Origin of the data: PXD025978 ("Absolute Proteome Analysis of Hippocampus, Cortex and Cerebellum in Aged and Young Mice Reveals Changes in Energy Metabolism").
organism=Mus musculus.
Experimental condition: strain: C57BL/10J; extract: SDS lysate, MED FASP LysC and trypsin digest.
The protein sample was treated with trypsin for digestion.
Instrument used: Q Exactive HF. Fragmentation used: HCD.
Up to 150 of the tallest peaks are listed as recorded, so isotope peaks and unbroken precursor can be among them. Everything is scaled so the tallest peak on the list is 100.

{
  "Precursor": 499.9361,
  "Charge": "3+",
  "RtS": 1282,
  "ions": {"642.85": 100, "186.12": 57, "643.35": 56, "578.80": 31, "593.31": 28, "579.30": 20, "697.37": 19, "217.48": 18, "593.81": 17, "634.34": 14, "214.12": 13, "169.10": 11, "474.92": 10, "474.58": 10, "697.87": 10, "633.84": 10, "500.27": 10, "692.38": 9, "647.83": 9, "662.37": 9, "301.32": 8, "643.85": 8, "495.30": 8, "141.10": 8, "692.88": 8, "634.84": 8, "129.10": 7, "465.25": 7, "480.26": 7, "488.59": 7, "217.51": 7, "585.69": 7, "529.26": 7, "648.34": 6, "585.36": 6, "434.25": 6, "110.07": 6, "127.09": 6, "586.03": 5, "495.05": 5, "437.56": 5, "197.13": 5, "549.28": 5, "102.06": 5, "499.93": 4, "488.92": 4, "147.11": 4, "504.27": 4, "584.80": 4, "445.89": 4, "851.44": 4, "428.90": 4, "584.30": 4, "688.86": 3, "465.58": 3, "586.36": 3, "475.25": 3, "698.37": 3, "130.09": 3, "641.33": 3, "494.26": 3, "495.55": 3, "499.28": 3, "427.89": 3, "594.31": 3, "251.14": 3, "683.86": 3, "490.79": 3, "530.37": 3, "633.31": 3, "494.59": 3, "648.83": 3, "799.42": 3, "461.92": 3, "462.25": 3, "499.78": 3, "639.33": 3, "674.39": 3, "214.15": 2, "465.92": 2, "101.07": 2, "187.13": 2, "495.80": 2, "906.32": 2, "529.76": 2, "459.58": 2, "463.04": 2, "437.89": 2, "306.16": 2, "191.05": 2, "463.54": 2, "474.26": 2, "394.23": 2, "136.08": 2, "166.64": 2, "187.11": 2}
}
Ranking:
- NVVTREHLDRMK, probability 0.99
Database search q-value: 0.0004 | Measured neutral mass: 1496.786 Da
Peaks accounted for: imm(E) = 102.06 | imm(H) = 110.07 | y1-H2O = 129.10 | y1-NH3 = 130.09 | y1 = 147.11 | a2 = 186.12 | a2 M+1 = 187.13 | b2 = 214.12 | y10^3 = 428.90 | y3 = 434.25 | y11^3 = 461.92 | y11^3 M+1 = 462.25 | precursor-NH3^3 = 494.26 | precursor-NH3^3 M+1 = 494.59 | precursor^3 = 499.93 | y4 = 549.28 | y9-H2O^2 = 584.30 | y9-NH3^2 = 584.80 | y9^2 = 593.31 | y9^2 M+1 = 593.81 | y9^2 M+2 = 594.31 | y10-H2O^2 = 633.84 | y10-NH3^2 = 634.34 | y10-NH3^2 M+1 = 634.84 | y10^2 = 642.85 | y10^2 M+1 = 643.35 | y10^2 M+2 = 643.85 | y5 = 662.37 | y11-NH3^2 = 683.86 | y11^2 = 692.38 | y11^2 M+1 = 692.88 | y6 = 799.42